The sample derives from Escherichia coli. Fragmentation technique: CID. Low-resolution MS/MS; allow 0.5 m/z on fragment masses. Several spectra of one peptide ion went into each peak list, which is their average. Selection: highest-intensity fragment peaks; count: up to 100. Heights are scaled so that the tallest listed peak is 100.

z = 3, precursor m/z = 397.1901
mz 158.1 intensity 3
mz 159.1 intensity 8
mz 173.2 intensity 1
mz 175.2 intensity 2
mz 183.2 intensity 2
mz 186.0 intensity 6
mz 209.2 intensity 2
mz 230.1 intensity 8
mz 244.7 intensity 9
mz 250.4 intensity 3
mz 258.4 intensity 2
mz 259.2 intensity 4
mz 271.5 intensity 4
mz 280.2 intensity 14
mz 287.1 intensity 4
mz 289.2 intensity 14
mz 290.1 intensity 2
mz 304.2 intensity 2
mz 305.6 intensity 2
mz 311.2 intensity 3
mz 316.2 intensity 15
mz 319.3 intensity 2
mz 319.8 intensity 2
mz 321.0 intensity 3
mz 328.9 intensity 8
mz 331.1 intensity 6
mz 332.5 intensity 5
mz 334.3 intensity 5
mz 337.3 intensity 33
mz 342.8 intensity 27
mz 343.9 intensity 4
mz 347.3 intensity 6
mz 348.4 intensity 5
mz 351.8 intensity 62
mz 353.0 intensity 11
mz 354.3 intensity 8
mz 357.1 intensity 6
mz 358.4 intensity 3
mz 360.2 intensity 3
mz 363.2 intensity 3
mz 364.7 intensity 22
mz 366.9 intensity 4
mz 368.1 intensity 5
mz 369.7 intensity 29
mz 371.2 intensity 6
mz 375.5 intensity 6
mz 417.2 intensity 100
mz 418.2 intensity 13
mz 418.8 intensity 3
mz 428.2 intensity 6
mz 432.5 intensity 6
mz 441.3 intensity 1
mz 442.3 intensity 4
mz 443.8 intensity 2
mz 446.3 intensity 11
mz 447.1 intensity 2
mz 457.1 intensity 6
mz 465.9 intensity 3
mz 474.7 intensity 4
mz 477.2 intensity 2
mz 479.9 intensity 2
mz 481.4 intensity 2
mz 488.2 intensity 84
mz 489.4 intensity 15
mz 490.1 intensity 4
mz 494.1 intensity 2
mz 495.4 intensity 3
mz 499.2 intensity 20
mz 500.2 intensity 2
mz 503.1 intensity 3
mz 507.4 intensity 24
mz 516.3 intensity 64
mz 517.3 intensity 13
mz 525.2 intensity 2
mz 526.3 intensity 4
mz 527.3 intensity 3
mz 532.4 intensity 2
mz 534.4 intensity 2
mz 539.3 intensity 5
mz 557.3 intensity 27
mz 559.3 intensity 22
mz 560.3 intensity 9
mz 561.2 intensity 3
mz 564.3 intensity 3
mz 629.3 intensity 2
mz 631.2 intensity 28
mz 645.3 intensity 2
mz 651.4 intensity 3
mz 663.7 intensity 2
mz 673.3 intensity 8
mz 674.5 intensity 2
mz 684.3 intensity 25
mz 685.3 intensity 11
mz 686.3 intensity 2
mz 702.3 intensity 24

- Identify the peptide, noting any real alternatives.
  SATDAANAAQNR [confident]

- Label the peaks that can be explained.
  - 159.1: b2
- 244.7: y4++
- 280.2: y5++
- 289.2: y2
- 316.2: b7++
- 337.3: y6++
- 342.8: b8-H2O++
- 351.8: b8++
- 417.2: y3
- 428.2: b5-H2O
- 446.3: b5
- 447.1: b5 isotope
- 488.2: y4
- 489.4: y4 isotope
- 499.2: b6-H2O or b11-H2O++
- 507.4: y10-H2O++
- 516.3: y10++
- 559.3: y5
- 560.3: y5 isotope
- 631.2: b7
- 673.3: y6
- 684.3: b8-H2O
- 685.3: b8-H2O isotope
- 702.3: b8

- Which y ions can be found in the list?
  y2, y3, y4, y5, y6 and y10.

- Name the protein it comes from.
  Outer membrane protein assembly factor BamC (bamC, P0A903), residues 212 to 223.

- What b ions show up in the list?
  b2, b5, b7 and b8.

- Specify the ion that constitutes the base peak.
  m/z 417.2 is due to y3, that is, the last 3 residues (QNR), charge 1+.